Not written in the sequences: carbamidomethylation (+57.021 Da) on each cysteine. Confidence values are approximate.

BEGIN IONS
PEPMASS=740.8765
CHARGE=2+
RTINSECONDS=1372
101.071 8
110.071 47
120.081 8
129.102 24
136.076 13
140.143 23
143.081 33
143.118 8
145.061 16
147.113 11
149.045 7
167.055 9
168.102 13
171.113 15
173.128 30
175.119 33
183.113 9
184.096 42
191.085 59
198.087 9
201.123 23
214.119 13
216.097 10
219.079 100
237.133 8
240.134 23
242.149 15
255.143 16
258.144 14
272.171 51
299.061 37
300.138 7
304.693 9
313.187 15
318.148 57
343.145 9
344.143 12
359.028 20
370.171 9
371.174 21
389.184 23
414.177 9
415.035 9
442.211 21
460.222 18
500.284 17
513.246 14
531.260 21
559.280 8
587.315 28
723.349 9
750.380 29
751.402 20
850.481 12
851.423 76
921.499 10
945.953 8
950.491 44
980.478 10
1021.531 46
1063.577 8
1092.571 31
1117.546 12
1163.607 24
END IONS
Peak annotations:
175.12,y1
272.17,y2
500.28,y3
587.32,y4
750.38,y5
851.42,y6
950.49,y7
1021.53,y8
1092.57,y9
1163.61,y10
219.08,b2
318.15,b3
389.18,b4
460.22,b5
531.26,b6
255.14,y2-NH3
300.14,b3-H2O
371.17,b4-H2O
442.21,b5-H2O
513.25,b6-H2O
191.09,a2
143.08,AA internal
143.12,VA-CO internal
171.11,VA internal
173.13,VT-CO internal
183.11,VT-H2O internal
201.12,VT internal
214.12,AAA internal
242.15,VAA internal
313.19,VAAA internal
136.08,immonium Y
Best hit: SMVAAAVTYSK[+100.0160]PR
Reliability: fairly confident
Not ruled out: none close
PTMs: succinylation on K11
Elemental formula: C64H105N17O21S
Intensity explained: 65%
Backbone bonds with an ion: 11 of 12
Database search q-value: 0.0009
Source protein: ATP synthase F(0) complex subunit g, mitochondrial (Atp5mg, Q9CPQ8)
Location: 14-26
Organism: Mus musculus
Specificity: one end was not made by the enzyme

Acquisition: Biological source: Mus musculus. Sample details: strain: C57BL/6; material: brain tissue; treatment: sham (saline injection); time: 3 days after surgery; extract: succinyllysine-enriched peptides. Digestion was done with trypsin. Instrument: Q Exactive HF; fragmentation: HCD.